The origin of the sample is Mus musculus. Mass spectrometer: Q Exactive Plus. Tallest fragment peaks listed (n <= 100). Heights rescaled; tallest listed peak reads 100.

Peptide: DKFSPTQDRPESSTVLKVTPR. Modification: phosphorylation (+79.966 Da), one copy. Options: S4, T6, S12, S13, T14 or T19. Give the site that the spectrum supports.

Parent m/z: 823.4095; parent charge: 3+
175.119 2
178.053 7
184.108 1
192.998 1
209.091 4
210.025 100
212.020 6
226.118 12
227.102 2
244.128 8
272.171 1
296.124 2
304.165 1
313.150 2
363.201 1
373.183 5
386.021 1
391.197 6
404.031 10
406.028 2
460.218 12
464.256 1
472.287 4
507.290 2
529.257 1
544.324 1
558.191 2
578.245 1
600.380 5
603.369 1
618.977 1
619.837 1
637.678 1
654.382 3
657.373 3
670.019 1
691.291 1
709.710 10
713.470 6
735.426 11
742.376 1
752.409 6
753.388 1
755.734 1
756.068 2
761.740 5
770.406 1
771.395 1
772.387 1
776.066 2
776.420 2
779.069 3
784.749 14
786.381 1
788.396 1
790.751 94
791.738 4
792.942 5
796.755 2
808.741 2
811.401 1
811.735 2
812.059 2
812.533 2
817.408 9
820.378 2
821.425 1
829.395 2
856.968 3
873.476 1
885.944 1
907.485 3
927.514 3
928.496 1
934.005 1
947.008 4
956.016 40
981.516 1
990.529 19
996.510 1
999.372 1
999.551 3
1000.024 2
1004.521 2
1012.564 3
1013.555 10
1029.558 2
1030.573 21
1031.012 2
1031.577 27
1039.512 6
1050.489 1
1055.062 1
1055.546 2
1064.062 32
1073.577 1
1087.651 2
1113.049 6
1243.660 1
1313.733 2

Site assignment: S4 (DKFS(ph)PTQDRPESSTVLKVTPR). When tested against b4 at 558.191, y16++ at 907.485 and y17++ at 956.016, the placement at S4 holds and the placement at T6 does not. With the modification on S4 there is a fit to y13++ at 735.426, y14++ at 792.942 and y17++ at 956.016; with it on S12 there is not. Looking at y13++ at 735.426, y14++ at 792.942 and y17++ at 956.016, the match is with S4, not with S13.

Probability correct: 99%
Peak identities: 175.119 y1, 226.118 b2-H2O, 227.102 b2-NH3, 244.128 b2, 272.171 y2, 363.201 a3, 373.183 b3-H2O, 391.197 b3, 460.218 b4-H3PO4, 472.287 y4, 529.257 b9-H3PO4++, 544.324 y10++, 558.191 b4, 578.245 b9++, 600.380 y5, 657.373 y12++, 691.291 b11++, 713.470 y6, 735.426 y13++, 742.376 y19+++, 786.381 b7-H3PO4, 790.751 precursor-H3PO4+++, 792.942 y14++, 812.533 y7, 817.408 precursor-H2O+++, 829.395 b15-H3PO4++, 856.968 y15++, 885.944 b16-H3PO4++, 907.485 y16++, 947.008 y17-H2O++, 956.016 y17++, 990.529 y18-H3PO4++, 999.372 b8, 1031.012 y18-NH3++, 1039.512 y18++, 1064.062 y19-H3PO4++, 1087.651 y10, 1113.049 y19++, 1313.733 y12